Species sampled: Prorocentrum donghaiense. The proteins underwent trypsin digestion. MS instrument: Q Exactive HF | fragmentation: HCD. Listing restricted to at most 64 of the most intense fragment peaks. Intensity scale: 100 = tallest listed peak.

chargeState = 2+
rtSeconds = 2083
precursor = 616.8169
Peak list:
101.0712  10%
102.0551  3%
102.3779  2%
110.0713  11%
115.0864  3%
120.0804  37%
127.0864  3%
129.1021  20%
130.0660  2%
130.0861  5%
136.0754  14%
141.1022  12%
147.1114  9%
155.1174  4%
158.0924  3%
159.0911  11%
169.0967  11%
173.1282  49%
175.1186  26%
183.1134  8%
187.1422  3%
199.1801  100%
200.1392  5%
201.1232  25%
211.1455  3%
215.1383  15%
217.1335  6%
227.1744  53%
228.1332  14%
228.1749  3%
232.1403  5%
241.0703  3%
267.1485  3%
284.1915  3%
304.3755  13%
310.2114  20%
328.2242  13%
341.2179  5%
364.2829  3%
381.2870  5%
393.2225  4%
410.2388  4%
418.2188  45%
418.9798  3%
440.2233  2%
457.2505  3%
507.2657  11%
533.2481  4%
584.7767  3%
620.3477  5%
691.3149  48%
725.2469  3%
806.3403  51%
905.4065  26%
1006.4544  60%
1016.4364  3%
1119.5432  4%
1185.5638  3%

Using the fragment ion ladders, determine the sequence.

Precursor neutral mass is 1231.619 Da (m/z 616.8169, charge state 2+).

y-ion ladder, read starting at the C-terminus, from H2O plus a proton (19.018):
y1 175.1186: +156.1008 = R
y2 232.1403: +57.0217 = G
y3 418.2188: +186.0785 = W
y4 533.2481: +115.0293 = D
y6 691.3149: +158.0668 = a gap consistent with A + S, or G + T
y7 806.3403: +115.0254 = D
y8 905.4065: +99.0662 = V
y9 1006.4544: +101.0479 = T
y10 1119.5432: +113.0888 = L/I
What remains between the final y ion and the whole peptide (MH+)? 113.08 = L/I

Reading from the N-terminal end, the b series starts at a proton (1.007):
b2 227.1744: +226.1671 = a gap consistent with L/I + L/I
b3 328.2242: +101.0498 = T

These singly charged ions give only part of the sequence: LLTVD{158.0668}DWGR. Each L may be isoleucine.

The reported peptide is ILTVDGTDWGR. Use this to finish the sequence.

158.0668 = GT (calculated 158.069)
The whole peptide comes to 1231.620 Da, against 1231.619 measured.

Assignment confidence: very high, 99%
Interpreted peaks:
m/z 158.0924: y1-NH3+
m/z 159.0911: Imm-W
m/z 173.1282: int TV-CO
m/z 175.1186: y1+
m/z 183.1134: int TV-H2O
m/z 187.1422: int LT-CO
m/z 199.1801: a2+
m/z 201.1232: int TV
m/z 215.1383: int LT
m/z 227.1744: b2+
m/z 232.1403: y2+
m/z 310.2114: b3-H2O+
m/z 328.2242: b3+
m/z 418.2188: y3+
m/z 533.2481: y4+
m/z 691.3149: y6+
m/z 806.3403: y7+
m/z 905.4065: y8+
m/z 1006.4544: y9+
m/z 1119.5432: y10+